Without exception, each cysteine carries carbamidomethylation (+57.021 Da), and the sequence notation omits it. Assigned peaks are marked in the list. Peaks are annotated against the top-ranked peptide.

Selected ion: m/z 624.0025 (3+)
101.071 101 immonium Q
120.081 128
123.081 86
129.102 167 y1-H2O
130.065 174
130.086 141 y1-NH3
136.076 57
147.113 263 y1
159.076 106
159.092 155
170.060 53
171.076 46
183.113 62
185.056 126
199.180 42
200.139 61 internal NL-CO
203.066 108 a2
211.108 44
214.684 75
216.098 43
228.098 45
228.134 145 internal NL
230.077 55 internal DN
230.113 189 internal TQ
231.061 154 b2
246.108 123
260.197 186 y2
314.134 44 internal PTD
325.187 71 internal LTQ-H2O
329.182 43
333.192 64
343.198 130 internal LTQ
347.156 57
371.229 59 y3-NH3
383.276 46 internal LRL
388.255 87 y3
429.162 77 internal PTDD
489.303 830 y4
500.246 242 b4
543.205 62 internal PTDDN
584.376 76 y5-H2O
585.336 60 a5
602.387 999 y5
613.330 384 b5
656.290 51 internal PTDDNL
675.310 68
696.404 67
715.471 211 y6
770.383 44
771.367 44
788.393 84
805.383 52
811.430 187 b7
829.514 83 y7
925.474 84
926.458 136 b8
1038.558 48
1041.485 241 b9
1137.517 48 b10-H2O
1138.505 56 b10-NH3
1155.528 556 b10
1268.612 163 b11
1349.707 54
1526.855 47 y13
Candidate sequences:
- DDLRLPTDDNLLTQIK, probability 99%
Calculated mass: 1868.9844 Da; Intensity explained: 76%; Bonds covered: 13 of 15; Order not shown by the fragments: P6-T7

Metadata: The sample is from Nicotiana benthamiana. Recorded for this sample: material: leaf; extract: streptavidin-enriched biotinylated proteins; treatment: biotin labelling; method: Q Exactive HF, top7; pooled peak list. Protease for the digest: trypsin. The software merged each recognised isotope cluster into one peak at charge 1.